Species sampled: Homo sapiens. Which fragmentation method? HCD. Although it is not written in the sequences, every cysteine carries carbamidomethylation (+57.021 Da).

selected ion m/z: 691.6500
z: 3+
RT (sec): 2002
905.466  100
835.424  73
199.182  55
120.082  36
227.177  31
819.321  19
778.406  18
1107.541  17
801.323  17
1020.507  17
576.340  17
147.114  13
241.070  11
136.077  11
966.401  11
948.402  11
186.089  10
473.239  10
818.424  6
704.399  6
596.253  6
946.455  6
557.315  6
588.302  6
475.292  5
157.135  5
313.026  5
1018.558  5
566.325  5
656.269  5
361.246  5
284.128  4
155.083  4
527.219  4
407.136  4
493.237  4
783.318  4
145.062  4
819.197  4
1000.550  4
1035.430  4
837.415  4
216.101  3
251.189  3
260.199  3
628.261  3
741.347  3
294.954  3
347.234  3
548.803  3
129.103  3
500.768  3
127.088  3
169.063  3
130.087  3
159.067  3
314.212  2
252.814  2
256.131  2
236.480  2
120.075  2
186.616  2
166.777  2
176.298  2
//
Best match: GPEGGGGGSYFSGQGSDTGASLK, probability 0.99
Modifications: none
Calculated monoisotopic mass: 2071.9083 Da
Intensity explained: 48%
Source protein: Transcription factor JunB (JUNB, P17275)
Protein positions: 59-81
Marked peaks: y1 (147.114), y2 (260.199), y3 (347.234), y5 (475.292), y6 (576.340), y8 (778.406), y9 (835.424), y11 (1020.507), y12 (1107.541), b2 (155.083), b3 (284.128), b9 (656.269), b11 (966.401), y1-18 (129.103), y1-17 (130.087), y10-17 (946.455), y10-18^2 (473.239), b10-18 (801.323), b11-18 (948.402), b12-18 (1035.430), a2 (127.088), a3 (256.131), internal-GS (145.062), internal-GQ (186.089), internal-GAS (216.101), F immonium (120.082), Y immonium (136.077)